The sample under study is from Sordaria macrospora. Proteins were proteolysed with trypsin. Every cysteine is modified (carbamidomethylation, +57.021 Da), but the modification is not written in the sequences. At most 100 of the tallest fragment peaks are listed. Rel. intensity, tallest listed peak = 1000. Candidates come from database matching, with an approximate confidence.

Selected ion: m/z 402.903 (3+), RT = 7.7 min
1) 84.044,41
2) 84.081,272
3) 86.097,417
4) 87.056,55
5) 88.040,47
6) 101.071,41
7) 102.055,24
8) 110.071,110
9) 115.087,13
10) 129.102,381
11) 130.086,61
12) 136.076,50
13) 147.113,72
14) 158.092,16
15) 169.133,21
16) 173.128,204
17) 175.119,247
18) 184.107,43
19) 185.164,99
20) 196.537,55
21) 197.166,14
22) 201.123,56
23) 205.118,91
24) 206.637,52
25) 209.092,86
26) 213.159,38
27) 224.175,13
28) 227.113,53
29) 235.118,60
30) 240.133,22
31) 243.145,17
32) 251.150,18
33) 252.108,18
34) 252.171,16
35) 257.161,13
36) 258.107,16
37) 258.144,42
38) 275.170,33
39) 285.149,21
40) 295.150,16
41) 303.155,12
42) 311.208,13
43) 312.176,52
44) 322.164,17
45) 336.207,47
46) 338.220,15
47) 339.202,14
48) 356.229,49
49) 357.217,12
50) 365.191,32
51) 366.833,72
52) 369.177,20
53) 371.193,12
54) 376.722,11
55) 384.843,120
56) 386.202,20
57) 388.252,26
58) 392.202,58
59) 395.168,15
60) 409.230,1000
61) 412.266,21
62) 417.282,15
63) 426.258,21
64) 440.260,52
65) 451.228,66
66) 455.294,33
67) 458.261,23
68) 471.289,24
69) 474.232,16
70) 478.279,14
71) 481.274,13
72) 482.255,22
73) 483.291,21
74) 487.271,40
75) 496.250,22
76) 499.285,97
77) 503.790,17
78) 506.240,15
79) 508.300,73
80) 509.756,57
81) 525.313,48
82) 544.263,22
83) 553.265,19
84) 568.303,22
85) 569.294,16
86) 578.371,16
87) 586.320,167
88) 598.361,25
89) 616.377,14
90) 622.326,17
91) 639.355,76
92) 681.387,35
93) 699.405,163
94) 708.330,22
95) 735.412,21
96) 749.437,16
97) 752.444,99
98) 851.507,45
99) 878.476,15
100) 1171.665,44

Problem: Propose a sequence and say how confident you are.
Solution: TVKEQLVPHR [99%]

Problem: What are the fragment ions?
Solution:
mz,ion
84.044,immonium E-H2O
84.081,immonium K-NH3
86.097,immonium L/I
101.071,immonium Q
102.055,immonium E
110.071,immonium H
158.092,y1-NH3
173.128,a2
175.119,y1
185.164,internal LV-CO
201.123,b2
205.118,y3++
213.159,internal LV
235.118,internal PH
240.133,internal KE-H2O
258.107,internal EQ
258.144,internal KE
285.149,b5-NH3++
295.150,y2-NH3
311.208,b3-H2O
312.176,y2
371.193,internal EQL
386.202,internal KEQ
392.202,y3-NH3
409.230,y3
458.261,b4
499.285,internal KEQL
503.790,y8++
508.300,y4
568.303,b5-H2O
569.294,b5-NH3
586.320,b5
681.387,b6-H2O
699.405,b6
749.437,y6
878.476,y7
Likely also present: NKIVINHLQK [z=3] - y1 147.113, b2 243.145, y2 275.170, b3 356.229, y3 388.252, b4 455.294, y4 525.313, y5 639.355, y6 752.444, y7 851.507